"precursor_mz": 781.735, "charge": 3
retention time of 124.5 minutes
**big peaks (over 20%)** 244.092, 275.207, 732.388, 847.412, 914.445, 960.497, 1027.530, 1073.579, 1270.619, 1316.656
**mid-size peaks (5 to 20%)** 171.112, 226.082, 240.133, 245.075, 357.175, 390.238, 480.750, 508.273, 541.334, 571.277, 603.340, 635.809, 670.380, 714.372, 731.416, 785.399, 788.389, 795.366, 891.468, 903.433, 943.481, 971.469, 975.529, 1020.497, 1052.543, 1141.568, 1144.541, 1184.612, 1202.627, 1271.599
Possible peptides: {"VAEKIEDEINEILDENVDKK": "secure, 99%"}
Monoisotopic mass: 2342.1853 Da
Explained intensity: 79%
Measured neutral mass: 2342.183 Da
Ions assigned: y2 (275.207) | y3 (390.238) | y5 (603.340) | y6 (732.388) | y7 (847.412) | y8 (960.497) | y8 2+ (480.750) | y9 (1073.579) | y10 (1202.627) | y11 (1316.656) | b2 (171.112) | b5 (541.334) | b6 (670.380) | b7 (785.399) | b8 (914.445) | b9 (1027.530) | b10 (1141.568) | b11 (1270.619) | b11 2+ (635.809) | y6-H2O (714.372) | y8-NH3 (943.481) | y10-H2O (1184.612) | int(NE-H2O) (226.082) | int(NE) (244.092) | int(ED) (245.075) | int(EIN) (357.175)

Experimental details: Source organism: Mytilus edulis. Recorded for this sample: material: digestive gland mitochondria; extract: phosphoprotein enrichment; treatment: hypoxia-reoxygenation (10 min anoxia, 15 min reoxygenation). Protease used: trypsin. The mass spectrometer was Q Exactive.